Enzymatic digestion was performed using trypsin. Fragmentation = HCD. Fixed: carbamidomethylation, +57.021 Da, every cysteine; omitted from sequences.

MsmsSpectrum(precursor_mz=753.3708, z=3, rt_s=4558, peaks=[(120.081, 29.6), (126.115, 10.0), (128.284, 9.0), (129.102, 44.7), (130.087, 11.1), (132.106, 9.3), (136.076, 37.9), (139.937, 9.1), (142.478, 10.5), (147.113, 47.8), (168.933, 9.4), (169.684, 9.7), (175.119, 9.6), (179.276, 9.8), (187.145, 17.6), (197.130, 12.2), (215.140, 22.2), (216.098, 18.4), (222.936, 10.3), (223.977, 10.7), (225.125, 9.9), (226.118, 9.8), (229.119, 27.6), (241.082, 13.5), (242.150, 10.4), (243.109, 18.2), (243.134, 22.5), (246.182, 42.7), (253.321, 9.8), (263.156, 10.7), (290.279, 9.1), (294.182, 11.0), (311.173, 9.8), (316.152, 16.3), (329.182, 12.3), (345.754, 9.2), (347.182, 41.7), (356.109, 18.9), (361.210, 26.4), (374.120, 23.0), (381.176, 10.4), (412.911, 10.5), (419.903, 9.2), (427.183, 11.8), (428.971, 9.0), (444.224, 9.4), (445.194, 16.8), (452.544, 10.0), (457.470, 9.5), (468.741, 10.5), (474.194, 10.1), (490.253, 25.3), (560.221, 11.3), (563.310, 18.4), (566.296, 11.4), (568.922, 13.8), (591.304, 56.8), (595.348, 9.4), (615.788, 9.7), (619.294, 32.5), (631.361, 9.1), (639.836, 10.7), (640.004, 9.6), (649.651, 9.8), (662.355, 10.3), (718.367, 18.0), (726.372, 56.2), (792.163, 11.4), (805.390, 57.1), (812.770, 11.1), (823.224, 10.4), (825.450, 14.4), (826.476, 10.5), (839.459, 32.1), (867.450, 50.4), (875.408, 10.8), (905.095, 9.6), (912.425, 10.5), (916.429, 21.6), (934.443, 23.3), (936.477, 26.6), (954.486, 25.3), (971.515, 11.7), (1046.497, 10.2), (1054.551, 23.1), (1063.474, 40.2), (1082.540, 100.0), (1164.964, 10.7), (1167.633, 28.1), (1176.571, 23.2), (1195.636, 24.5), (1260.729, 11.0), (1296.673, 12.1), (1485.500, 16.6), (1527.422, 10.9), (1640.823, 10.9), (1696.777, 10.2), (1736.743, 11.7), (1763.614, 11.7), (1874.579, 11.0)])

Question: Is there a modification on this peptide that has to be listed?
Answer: Yep: carbamylation on the N-terminus.

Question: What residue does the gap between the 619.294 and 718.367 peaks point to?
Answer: It works out to 99.073, which fits valine (V) (residue mass 99.068).

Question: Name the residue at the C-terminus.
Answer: K = lysine.

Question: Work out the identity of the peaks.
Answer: 1082.540 is b8, 805.390 is y7, 591.304 is b4, 867.450 is b6, 147.113 is y1, 129.102 is y1-18, 246.182 is y2, 347.182 is b2, 1063.474 is y9, 136.076 is imm(Y), 619.294 is y5, 839.459 is a6, 120.081 is imm(F), 1167.633 is a9, 229.119 is int(VE), 936.477 is b7-18, 361.210 is y3, 954.486 is b7, 490.253 is y4, 1195.636 is b9, 934.443 is y8, 1176.571 is y10, 1054.551 is a8, 374.120 is int(EED), 243.134 is int(LE), 215.140 is int(LE-28), 916.429 is y8-18, 356.109 is int(EED-18), 216.098 is int(SQ), 563.310 is a4, 718.367 is y6, 445.194 is int(EESV), 316.152 is int(ESV), 329.182 is int(LSQ), 130.087 is y1-17, 468.741 is b7-18^2+, 242.150 is int(QL), 225.125 is int(LE-18), 311.173 is int(LSQ-18)

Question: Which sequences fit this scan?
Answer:
  (carb)-FRPFYLSQLEESVEEDVK - secure

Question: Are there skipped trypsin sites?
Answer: It has none.